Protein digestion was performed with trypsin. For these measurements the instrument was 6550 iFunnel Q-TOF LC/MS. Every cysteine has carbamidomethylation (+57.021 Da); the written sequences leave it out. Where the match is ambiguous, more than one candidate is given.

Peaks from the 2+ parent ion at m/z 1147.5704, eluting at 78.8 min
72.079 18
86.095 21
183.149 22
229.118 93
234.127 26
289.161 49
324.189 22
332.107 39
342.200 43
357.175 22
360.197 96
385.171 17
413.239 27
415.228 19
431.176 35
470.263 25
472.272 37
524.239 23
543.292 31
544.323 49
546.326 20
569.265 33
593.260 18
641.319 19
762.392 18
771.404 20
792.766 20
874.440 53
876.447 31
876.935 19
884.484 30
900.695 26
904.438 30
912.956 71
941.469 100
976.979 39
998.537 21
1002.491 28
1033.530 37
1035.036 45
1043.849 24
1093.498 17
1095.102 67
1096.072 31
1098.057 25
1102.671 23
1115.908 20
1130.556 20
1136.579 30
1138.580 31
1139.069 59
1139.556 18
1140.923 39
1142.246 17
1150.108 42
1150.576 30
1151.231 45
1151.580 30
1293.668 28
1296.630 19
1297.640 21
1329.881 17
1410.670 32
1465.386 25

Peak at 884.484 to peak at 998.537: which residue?
The observed gap, 114.053, agrees with the residue mass of asparagine (N), 114.043.

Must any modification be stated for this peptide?
None to report.

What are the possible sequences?
VEIAGPGFLNFFQNTDALANR (99%)

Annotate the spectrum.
{"72.079": "imm V", "86.095": "imm L/I", "229.118": "b2+", "289.161": "y2+", "324.189": "b3-H2O+", "342.200": "b3+", "360.197": "y3+", "413.239": "b4+", "470.263": "b5+", "544.323": "y5+", "762.392": "y13++", "771.404": "b8+", "874.440": "y8+", "884.484": "b9+", "904.438": "y16-NH3++", "912.956": "y16++", "941.469": "y17++", "976.979": "y18++", "998.537": "b10+", "1002.491": "y9+", "1033.530": "y19++", "1098.057": "y20++", "1138.580": "prec-H2O++", "1139.069": "prec-NH3++", "1296.630": "y11+", "1297.640": "y11+ 13C", "1410.670": "y12+"}

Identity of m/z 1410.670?
The peak at m/z 1410.670 belongs to y12+, i.e. the last 12 residues (NFFQNTDALANR), charge 1+.

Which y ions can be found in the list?
y2, y3, y5, y8, y9, y11, y12, y13, y16, y17, y18, y19 and y20.